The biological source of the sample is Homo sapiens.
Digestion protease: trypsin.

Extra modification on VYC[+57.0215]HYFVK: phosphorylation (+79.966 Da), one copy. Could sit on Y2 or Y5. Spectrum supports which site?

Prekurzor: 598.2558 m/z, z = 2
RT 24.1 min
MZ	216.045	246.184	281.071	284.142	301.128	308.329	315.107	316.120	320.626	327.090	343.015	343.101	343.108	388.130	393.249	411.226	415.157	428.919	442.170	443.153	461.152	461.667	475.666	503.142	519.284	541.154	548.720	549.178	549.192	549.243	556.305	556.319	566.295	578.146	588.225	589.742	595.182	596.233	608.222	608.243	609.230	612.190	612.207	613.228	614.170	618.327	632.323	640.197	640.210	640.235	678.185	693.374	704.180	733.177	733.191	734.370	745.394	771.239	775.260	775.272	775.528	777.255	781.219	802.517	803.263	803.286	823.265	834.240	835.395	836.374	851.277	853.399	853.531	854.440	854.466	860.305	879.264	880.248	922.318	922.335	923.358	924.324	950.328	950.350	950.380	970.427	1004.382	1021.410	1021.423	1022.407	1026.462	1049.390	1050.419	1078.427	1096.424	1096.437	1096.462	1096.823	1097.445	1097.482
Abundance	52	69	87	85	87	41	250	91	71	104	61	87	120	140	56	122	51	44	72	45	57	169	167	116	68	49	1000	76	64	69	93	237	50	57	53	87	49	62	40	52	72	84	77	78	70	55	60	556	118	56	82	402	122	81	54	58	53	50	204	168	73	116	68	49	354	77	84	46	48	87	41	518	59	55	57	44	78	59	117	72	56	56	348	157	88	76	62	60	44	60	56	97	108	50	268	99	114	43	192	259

The answer is Y2, corresponding to VY[+79.9663]C[+57.0215]HYFVK. For b4 at 640.197, y5 at 693.374 and y6 at 853.399, Y2 gives a match and placement on Y5 gives none.

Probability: 99%
Peak labels: 246.18 is y2; 393.25 is y3; 556.32 is y4; 693.37 is y5; 853.40 is y6; 1096.44 is y7; 548.72 is y7++; 343.11 is b2; 503.14 is b3; 640.20 is b4; 803.26 is b5; 950.33 is b6; 475.67 is b6++; 1049.39 is b7; 836.37 is y6-NH3; 315.11 is a2; 922.34 is a6; 1021.41 is a7; 589.74 is p-NH3++; 301.13 is int. HY; 1022.41 is a7 iso1